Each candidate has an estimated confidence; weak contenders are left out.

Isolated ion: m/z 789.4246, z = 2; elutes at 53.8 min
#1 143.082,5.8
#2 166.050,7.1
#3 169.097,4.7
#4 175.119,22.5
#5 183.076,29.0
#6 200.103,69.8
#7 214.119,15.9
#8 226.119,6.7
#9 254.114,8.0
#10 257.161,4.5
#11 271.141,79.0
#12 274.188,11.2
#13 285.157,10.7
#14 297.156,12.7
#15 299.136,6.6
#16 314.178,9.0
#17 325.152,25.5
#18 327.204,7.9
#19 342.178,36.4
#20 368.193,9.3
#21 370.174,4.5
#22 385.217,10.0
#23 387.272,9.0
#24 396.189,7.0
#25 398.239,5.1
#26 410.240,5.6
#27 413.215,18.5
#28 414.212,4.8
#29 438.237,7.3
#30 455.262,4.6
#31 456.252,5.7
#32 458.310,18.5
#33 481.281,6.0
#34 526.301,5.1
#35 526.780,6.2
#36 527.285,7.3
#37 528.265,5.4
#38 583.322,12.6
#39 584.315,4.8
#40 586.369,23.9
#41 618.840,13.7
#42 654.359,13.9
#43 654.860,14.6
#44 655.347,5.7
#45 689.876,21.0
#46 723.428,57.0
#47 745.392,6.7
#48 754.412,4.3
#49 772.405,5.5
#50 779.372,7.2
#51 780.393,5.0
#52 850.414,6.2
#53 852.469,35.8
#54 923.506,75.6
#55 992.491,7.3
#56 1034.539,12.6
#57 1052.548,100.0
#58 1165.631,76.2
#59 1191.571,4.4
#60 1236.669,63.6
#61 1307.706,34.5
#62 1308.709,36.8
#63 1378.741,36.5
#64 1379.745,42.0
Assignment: AQAAALEAEHQAIVR (0.99)
Modifications: none
Calculated mass: 1576.8322 Da
Mass error: +1.6 ppm
Explained intensity: 87%
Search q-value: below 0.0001
Source protein: ESAT-6-like protein (A4S10_04114, A0A0E8NK05)
Protein's organism: Mycobacterium tuberculosis
Peak annotations:
AA internal: 143.082
y1: 175.119
b2-NH3: 183.076
b2: 200.103
AAA internal: 214.119
b3-NH3: 254.114
y2-NH3: 257.161
b3: 271.141
y2: 274.188
b4-NH3: 325.152
AAAL internal: 327.204
b4: 342.178
y3: 387.272
b5-NH3: 396.189
b5: 413.215
y4: 458.310
b6: 526.301
y9++: 526.780
y9++ iso1: 527.285
y10++: 583.322
y5: 586.369
y11++: 618.840
y12++: 654.359
y12++ iso1: 654.860
b7: 655.347
y13++: 689.876
y6: 723.428
y14-NH3++: 745.392
y7: 852.469
y8: 923.506
b10: 992.491
y9-H2O: 1034.539
y9: 1052.548
y10: 1165.631
b12: 1191.571
y11: 1236.669
y12: 1307.706
y12 iso1: 1308.709
y13: 1378.741
y13 iso1: 1379.745

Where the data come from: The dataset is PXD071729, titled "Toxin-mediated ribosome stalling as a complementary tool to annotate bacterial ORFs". Origin (species): Mycobacterium tuberculosis H37Rv. Digestion enzyme: trypsin. The instrument in this experiment was Orbitrap Eclipse.